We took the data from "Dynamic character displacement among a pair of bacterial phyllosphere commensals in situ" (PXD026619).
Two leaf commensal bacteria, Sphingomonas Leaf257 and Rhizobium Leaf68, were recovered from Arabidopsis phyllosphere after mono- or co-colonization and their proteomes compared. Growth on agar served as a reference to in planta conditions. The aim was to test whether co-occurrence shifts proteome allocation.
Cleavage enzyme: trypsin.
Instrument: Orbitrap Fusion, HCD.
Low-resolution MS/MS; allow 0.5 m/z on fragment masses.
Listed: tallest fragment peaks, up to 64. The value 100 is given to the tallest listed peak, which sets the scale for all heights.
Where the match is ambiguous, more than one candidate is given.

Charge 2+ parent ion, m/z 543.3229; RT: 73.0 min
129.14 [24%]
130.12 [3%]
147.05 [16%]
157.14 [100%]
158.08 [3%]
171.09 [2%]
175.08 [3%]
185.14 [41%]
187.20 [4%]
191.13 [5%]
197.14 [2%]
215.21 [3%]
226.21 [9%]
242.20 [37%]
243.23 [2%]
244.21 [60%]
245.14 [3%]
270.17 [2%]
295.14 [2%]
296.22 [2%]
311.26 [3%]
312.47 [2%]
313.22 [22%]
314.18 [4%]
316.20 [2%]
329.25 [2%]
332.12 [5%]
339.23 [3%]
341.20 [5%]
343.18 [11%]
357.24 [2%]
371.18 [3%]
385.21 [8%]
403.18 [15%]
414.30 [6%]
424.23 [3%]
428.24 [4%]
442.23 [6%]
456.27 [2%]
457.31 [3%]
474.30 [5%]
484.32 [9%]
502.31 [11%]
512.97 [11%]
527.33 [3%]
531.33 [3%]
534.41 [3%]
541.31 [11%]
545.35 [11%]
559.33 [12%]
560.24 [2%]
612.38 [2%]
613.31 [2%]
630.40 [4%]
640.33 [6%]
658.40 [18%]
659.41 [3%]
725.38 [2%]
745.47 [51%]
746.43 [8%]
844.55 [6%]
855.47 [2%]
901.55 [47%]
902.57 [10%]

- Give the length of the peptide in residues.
  11 residues in total.

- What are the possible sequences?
  1. ALGVSLMAVPK | 99%

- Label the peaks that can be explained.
  147.05 [y1+]; 244.21 [y2+]; 343.18 [y3+]; 414.30 [y4+]; 545.35 [y5+]; 658.40 [y6+]; 745.47 [y7+]; 844.55 [y8+]; 901.55 [y9+]; 185.14 [b2+]; 242.20 [b3+]; 341.20 [b4+]; 428.24 [b5+]; 541.31 [b6+]; 129.14 [y1-H2O+]; 226.21 [y2-H2O+]; 527.33 [y5-H2O+]; 725.38 [b8-H2O+]; 157.14 [a2+]; 313.22 [a4+]; 534.41 [parent-H2O++]; 659.41 [y6+ iso1]; 746.43 [y7+ iso1]; 902.57 [y9+ iso1]

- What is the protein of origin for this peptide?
  Acetyltransferase component of pyruvate dehydrogenase complex (HKX05_07760, A0A7Y7UP57, Sphingomonas sanguinis), residues 284 to 294; it is shared, with other genes numbering 4.